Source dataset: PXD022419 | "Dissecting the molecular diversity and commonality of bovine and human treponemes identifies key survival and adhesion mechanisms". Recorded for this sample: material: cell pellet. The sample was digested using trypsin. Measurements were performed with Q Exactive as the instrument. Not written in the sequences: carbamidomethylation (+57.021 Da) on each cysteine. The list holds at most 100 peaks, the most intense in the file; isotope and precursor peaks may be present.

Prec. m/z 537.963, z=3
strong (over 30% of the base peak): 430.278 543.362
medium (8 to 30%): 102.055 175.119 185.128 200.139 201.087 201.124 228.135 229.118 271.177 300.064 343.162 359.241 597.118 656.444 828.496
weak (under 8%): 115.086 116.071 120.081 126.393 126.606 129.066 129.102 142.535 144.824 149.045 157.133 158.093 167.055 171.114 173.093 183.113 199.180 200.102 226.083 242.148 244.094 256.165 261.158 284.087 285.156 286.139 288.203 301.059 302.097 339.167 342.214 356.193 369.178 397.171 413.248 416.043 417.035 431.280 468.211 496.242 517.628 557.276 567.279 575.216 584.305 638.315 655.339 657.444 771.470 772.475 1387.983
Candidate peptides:
1. VENLGAAEGDLLAAIR - 99%
Modified residues: none
Formula: C69H118N20O24
Calculated mass: 1610.8628 Da
Intensity explained: 84%
Backbone bonds with an ion: 12 of 15
Neutral mass: 1610.867 Da
Peak identities: 102.055 imm E, 129.066 int GA, 157.133 int LA-CO, 158.093 y1-NH3, 171.114 int LG, 173.093 int AE-CO, 175.119 y1, 185.128 int LA, 200.102 int GAA, 200.139 int NL-CO, 201.087 int AE, 201.124 a2, 226.083 int EN-H2O, 228.135 int NL, 229.118 b2, 242.148 int LGA, 244.094 int EN, 256.165 int LAA, 271.177 y2-NH3, 284.087 int EGD-H2O, 285.156 int NLG, 286.139 int GDL, 288.203 y2, 302.097 int EGD, 342.214 y3-NH3, 343.162 b3, 356.193 int NLGA, 359.241 y3, 413.248 y4-NH3, 430.278 y4, 431.280 y4+i, 496.242 b5-NH3, 543.362 y5, 567.279 b6-NH3, 584.305 b6, 638.315 b7-NH3, 655.339 b7, 656.444 y6, 657.444 y6+i, 771.470 y7, 772.475 y7+i, 828.496 y8